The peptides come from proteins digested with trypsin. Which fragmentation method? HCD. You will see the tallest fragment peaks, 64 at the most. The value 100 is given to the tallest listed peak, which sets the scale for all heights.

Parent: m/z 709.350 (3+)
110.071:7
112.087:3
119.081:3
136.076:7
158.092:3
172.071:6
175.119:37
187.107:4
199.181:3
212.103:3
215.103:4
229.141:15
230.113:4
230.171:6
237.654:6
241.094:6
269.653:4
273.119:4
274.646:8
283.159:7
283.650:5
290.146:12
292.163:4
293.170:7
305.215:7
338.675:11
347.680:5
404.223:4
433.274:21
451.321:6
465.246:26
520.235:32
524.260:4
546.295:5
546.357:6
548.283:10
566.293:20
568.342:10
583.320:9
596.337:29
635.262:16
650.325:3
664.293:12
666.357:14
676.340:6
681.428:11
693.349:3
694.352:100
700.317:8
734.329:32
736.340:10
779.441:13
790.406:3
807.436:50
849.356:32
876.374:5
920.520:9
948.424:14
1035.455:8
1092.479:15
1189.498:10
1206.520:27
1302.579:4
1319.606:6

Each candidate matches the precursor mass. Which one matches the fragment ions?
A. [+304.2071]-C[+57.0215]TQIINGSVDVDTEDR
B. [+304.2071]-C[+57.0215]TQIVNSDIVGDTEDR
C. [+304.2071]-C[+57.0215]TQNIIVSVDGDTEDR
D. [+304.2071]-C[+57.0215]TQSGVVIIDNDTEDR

Option A, [+304.2071]-C[+57.0215]TQIINGSVDVDTEDR. Matched b and y ions stand at 16 for A, 9 for B, 8 for C and 7 for D.

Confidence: 99%
Ion assignments:
112.087	imm(R-NH3)
158.092	y1-NH3
172.071	int(NG)
175.119	y1
187.107	int(SV)
212.103	int(TQ-H2O)
215.103	int(VD)
230.113	int(TQ)
273.119	y2-NH3
290.146	y2
305.215	whole tag
465.246	b1
520.235	y4
548.283	b2-H2O
566.293	b2
635.262	y5
666.357	a3
676.340	b3-H2O
694.352	b3
734.329	y6
779.441	a4
790.406	b4-NH3
807.436	b4
849.356	y7
920.520	b5
948.424	y8
1035.455	y9
1092.479	y10
1189.498	y11-NH3
1206.520	y11
1302.579	y12-NH3
1319.606	y12